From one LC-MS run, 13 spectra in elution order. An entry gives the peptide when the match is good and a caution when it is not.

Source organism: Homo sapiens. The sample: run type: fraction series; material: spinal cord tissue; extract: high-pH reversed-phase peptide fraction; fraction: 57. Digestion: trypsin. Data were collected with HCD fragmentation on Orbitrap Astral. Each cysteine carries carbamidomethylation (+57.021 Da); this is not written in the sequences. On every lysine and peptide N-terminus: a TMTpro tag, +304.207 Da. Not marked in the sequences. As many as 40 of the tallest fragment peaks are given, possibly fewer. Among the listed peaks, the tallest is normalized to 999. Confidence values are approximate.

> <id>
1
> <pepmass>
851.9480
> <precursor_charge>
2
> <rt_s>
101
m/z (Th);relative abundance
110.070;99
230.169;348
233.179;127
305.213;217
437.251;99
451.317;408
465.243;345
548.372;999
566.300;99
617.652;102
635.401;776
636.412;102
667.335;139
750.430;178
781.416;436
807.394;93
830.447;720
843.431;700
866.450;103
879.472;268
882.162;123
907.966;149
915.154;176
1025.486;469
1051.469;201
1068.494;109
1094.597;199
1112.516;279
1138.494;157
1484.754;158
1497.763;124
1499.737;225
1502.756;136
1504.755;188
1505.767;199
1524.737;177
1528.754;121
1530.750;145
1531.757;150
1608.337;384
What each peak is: 451.32 -> y1; 548.37 -> y2; 635.40 -> y3; 750.43 -> y4; 879.47 -> y5; 465.24 -> b1; 566.30 -> b2; 667.34 -> b3; 437.25 -> a1; 305.21 -> whole tag
ID: CTTREDSPK isolated at M+1 90%
Calculated mass: 1700.9013 Da; From protein: Four and a half LIM domains protein 1 (FHL1, Q13642); Residues: 92-100

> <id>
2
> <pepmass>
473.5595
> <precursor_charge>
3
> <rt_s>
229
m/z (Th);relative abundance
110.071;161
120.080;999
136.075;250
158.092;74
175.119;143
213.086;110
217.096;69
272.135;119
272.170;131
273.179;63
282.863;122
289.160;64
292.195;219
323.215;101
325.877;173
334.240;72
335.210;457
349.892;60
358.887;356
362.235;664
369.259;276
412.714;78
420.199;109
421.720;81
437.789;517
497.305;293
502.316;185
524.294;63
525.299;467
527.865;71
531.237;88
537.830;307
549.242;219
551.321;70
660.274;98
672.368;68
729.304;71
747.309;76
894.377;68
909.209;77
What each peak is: 175.12 -> y1; 289.16 -> y2; 420.20 -> y3; 549.24 -> y4; 747.31 -> y6; 894.38 -> y7; 362.24 -> b1; 525.30 -> b2; 672.37 -> b3; 158.09 -> y1-NH3; 272.14 -> y2-NH3; 531.24 -> y4-H2O; 660.27 -> y5-H2O; 729.30 -> y6-H2O; 334.24 -> a1; 497.31 -> a2; 217.10 -> internal FS(-18.01); 120.08 -> imm. F; 136.08 -> imm. Y
ID: GYFS(-18.01)EEMNR 45%; alternatively GYFSE(-18.01)EMNR 45%
From protein: Plectin (PLEC, Q15149); Residues: 3629-3637

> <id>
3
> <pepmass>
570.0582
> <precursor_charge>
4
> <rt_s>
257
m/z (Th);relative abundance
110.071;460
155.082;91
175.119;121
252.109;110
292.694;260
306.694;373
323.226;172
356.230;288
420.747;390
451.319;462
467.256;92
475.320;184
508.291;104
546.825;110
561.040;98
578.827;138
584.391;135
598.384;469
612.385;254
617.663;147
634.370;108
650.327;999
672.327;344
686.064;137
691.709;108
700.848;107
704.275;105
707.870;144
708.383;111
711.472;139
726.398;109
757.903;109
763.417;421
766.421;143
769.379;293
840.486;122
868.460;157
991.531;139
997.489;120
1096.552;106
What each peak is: 451.32 -> y1; 598.38 -> y2; 711.47 -> y3; 578.83 -> y7++; 707.87 -> y9++; 650.33 -> b3; 763.42 -> b4; 991.53 -> b6; 110.07 -> imm. H
ID: ETDLVEEHNGHIFK isolated at M+1 99%
Calculated mass: 2275.2094 Da; From protein: Unconventional myosin-IXa (MYO9A, B2RTY4); Residues: 1990-2003

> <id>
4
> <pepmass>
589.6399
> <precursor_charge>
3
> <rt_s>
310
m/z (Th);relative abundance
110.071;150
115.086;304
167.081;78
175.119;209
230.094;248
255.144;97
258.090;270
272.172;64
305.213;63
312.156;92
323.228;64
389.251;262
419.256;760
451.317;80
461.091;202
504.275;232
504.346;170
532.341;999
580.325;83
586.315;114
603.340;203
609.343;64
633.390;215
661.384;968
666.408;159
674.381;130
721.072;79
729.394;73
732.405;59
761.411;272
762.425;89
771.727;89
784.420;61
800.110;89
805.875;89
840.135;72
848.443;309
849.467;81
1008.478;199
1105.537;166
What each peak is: 175.12 -> y1; 389.25 -> y3; 504.28 -> y4; 603.34 -> y5; 674.38 -> y6; 761.41 -> y7; 848.44 -> y8; 1008.48 -> y9; 1105.54 -> y10; 419.26 -> b1; 532.34 -> b2; 661.38 -> b3; 586.32 -> y5-NH3; 504.35 -> a2; 633.39 -> a3; 230.09 -> internal PC-CO; 258.09 -> internal PC; 305.21 -> whole tag
ID: NLEPCSSAVDTLR isolated at M+1 99%
Calculated mass: 1764.9001 Da; From protein: Maestro heat-like repeat-containing protein family member 1 (MROH1, Q8NDA8); Residues: 1259-1271

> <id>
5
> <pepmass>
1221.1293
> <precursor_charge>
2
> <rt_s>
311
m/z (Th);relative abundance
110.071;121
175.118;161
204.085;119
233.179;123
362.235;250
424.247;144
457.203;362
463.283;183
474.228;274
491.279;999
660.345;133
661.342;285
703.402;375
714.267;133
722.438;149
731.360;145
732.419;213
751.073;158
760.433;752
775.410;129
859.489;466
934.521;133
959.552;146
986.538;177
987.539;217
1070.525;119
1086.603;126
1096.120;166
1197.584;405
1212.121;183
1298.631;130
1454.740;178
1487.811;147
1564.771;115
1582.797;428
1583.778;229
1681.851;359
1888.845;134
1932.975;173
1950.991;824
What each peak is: 175.12 -> y1; 474.23 -> y4; 731.36 -> y7; 1197.58 -> y13; 1298.63 -> y14; 1454.74 -> y16; 1582.80 -> y18; 1681.85 -> y19; 1950.99 -> y22; 362.24 -> b1; 491.28 -> b2; 661.34 -> b4; 859.49 -> b6; 987.54 -> b8; 1086.60 -> b9; 457.20 -> y4-NH3; 1564.77 -> y18-H2O; 1932.98 -> y22-H2O; 463.28 -> a2; 959.55 -> a8; 1212.12 -> parent-H2O++
ID: GEP(+15.99)GVVGAVGTAGPSGPSGLP(+15.99)GER 75%

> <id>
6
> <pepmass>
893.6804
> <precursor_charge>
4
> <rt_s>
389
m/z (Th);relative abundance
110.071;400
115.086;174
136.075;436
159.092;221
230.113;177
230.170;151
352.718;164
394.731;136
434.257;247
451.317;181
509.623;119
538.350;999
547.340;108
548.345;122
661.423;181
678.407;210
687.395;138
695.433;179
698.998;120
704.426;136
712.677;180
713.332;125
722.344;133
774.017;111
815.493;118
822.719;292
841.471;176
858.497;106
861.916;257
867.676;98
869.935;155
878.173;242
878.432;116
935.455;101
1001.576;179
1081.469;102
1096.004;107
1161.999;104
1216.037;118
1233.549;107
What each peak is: 451.32 -> y1; 538.35 -> y2; 695.43 -> y3; 858.50 -> y4; 434.26 -> b1; 547.34 -> b2; 678.41 -> y3-NH3; 841.47 -> y4-NH3; 230.11 -> internal TQ; 110.07 -> imm. H; 136.08 -> imm. Y; 159.09 -> imm. W
ID: EIRTQYEAM(+15.99)ASSNMHEAEEWYR(+0.98)SK 40%

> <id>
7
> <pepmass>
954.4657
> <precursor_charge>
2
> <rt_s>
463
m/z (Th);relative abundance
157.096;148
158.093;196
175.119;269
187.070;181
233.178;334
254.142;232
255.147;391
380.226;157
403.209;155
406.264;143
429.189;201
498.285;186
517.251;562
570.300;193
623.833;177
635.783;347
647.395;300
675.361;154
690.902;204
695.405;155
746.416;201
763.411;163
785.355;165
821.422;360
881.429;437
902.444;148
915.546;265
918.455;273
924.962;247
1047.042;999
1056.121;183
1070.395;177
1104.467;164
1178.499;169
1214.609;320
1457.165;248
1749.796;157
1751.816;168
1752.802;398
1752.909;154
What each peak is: 175.12 -> y1; 403.21 -> y3; 517.25 -> y4; 821.42 -> b4; 158.09 -> y1-NH3; 255.15 -> y2-NH3
ID: NLCEININ(+0.98)DNMPR 30%; alternatively NLCEIN(+0.98)INDNMPR 10%

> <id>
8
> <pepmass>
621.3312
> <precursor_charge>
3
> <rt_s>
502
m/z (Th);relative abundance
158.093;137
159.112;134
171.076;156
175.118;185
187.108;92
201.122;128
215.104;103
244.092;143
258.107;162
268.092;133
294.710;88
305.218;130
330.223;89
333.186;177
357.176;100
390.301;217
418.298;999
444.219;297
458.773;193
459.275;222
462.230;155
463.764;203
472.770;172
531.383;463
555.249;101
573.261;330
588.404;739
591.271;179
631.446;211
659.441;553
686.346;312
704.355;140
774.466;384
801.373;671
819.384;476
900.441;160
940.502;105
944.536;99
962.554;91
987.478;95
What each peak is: nothing assigned
ID: no reliable match

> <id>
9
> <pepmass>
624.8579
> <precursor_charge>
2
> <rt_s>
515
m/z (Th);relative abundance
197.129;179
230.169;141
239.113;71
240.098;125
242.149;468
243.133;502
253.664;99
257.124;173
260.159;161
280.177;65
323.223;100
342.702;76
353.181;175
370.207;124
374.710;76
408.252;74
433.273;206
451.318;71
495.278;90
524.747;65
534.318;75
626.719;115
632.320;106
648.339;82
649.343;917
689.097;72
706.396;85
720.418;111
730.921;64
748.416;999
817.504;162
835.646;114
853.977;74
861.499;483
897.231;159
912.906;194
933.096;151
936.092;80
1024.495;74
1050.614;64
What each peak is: 260.16 -> y2; 433.27 -> b1; 534.32 -> b2; 649.34 -> b3; 748.42 -> b4; 861.50 -> b5; 242.15 -> y2-H2O; 243.13 -> y2-NH3; 370.21 -> y3-H2O; 632.32 -> b3-NH3; 720.42 -> a4; 257.12 -> internal QQ
ID: QTDVLQQL 99%
Calculated mass: 1247.7046 Da; Precursor mass error: -2.7 ppm; From protein: Cytoplasmic dynein 1 heavy chain 1 (DYNC1H1, Q14204); Residues: 1850-1857

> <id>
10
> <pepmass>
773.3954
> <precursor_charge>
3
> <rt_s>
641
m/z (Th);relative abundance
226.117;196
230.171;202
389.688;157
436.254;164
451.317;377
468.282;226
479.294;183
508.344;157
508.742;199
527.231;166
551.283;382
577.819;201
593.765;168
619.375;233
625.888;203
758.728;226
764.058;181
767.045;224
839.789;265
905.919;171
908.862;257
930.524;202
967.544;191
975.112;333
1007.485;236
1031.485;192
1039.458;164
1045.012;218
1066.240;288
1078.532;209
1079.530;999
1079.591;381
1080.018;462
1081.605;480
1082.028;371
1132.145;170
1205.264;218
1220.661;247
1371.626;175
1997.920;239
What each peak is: 451.32 -> y1; 508.34 -> y2; 436.25 -> b1; 551.28 -> b2
ID: MDVNVGDIDIEGPEGK with a sodium ion in place of a proton (+21.982 Da) (unlocalised) 25%

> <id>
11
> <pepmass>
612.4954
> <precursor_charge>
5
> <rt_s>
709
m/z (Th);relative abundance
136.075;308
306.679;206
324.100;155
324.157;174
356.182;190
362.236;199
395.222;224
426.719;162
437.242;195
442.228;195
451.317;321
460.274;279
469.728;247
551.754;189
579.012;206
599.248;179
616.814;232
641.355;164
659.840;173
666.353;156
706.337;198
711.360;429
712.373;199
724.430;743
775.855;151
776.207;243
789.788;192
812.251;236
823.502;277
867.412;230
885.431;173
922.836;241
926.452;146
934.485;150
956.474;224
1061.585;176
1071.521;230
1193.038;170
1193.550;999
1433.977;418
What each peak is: 451.32 -> y1; 724.43 -> y3; 823.50 -> y4; 362.24 -> b1; 711.36 -> b4; 885.43 -> b6; 956.47 -> b7; 867.41 -> b6-H2O; 324.16 -> internal PPE; 437.24 -> internal PPEI; 136.08 -> imm. Y
ID: GYGESSAPPEIEEYCMEVLCK isolated at M+2 90%
Calculated mass: 3055.4474 Da; From protein: Bifunctional epoxide hydrolase 2 (EPHX2, P34913); Residues: 295-315

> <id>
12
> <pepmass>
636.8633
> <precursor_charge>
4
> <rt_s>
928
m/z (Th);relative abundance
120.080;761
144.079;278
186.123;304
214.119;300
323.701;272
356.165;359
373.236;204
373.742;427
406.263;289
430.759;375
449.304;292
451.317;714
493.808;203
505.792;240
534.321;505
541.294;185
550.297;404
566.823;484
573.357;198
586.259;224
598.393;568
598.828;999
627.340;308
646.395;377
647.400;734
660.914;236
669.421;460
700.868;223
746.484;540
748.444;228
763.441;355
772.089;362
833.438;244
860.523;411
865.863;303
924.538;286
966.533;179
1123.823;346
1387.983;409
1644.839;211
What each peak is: 451.32 -> y1; 598.39 -> y2; 669.42 -> y3; 550.30 -> y6++; 598.83 -> y7++; 627.34 -> y8++; 700.87 -> y9++; 406.26 -> b1; 534.32 -> b2; 647.40 -> b3; 746.48 -> b4; 860.52 -> b5; 186.12 -> internal VN-CO; 214.12 -> internal VN; 120.08 -> imm. F
ID: TQLVNVAIFGPPWM(+15.99)AFK isolated at M+1 80%; alternatively TQLVNVAIFGPP(+15.99)WMAFK isolated at M+1 15%
From protein: Cell surface glycoprotein MUC18 (MCAM, P43121); Residues: 420-436

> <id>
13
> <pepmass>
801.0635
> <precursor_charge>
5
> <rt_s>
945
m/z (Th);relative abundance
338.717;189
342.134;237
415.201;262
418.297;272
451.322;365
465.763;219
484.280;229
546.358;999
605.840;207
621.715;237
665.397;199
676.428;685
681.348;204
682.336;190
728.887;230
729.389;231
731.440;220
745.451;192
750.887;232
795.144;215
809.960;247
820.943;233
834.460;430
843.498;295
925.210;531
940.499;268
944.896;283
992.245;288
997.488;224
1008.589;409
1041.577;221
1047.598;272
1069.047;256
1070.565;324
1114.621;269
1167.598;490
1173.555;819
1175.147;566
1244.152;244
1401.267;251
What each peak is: 451.32 -> y1; 676.43 -> y3; 338.72 -> y3++; 418.30 -> b1; 546.36 -> b2; 1114.62 -> b8; 1008.59 -> y16-H2O++
ID: LQPPSGTELPAFNPIVHPSAITQVLLLANPQK isolated at M+2 60%